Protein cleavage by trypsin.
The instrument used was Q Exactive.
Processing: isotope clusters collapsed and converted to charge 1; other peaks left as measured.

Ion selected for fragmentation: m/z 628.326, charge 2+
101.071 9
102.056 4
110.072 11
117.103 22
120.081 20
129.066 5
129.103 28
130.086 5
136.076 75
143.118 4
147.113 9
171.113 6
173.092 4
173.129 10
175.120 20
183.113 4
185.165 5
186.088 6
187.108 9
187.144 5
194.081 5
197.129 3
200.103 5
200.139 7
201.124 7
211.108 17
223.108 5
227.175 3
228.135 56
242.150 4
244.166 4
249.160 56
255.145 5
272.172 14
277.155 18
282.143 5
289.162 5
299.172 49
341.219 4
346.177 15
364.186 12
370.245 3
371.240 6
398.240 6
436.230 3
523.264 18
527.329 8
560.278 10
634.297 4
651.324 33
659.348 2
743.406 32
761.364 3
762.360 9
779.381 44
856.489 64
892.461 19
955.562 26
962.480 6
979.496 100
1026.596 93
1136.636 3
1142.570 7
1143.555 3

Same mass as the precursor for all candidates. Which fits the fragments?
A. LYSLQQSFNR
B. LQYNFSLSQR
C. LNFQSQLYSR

Best fit: A

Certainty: 0.99
Annotation:
y1 175.120
y2 289.162
y3 436.230
y4 523.264
y5 651.324
y6 779.381
y7 892.461
y8 979.496
y9 1142.570
b2 277.155
b3 364.186
y5-NH3 634.297
y6-H2O 761.364
y6-NH3 762.360
y8-NH3 962.480
b3-H2O 346.177
a2 249.160
SL-CO internal 173.129
SL-H2O internal 183.113
SL internal 201.124
LQ internal 242.150
imm. Q 101.071
imm. F 120.081
imm. Y 136.076